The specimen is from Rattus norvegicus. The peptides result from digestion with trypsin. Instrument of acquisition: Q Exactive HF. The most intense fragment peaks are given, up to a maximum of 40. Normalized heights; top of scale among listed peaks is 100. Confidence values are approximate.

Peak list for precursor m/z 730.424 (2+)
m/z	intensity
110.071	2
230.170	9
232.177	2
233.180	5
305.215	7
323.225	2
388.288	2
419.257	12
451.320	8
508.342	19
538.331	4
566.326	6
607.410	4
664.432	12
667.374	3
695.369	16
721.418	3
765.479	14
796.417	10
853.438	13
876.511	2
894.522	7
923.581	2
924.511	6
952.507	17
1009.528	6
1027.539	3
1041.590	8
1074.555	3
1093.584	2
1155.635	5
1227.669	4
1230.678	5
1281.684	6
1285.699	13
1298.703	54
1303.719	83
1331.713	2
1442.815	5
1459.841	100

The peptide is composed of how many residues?
Number of residues: 8.

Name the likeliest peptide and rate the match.
#1 [+304.2071]-NFETGVGK[+304.2071] | 99%

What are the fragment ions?
y_1 +K[+304.2071] at 451.320, y_2 +G at 508.342, y_3 +V at 607.410, y_4 +G at 664.432, y_5 +T at 765.479, y_6 +E at 894.522, y_7 +F at 1041.590, b_1 +[+304.2071]-N at 419.257, b_2 +F at 566.326, b_3 +E at 695.369, b_4 +T at 796.417, b_5 +G at 853.438, b_6 +V at 952.507, b_7 +G at 1009.528, y_6-H2O at 876.511, a_2 at 538.331, a_3 at 667.374, a_6 at 924.511, prec-H2O^2 at 721.418, prec at 1459.841, whole tag at 305.215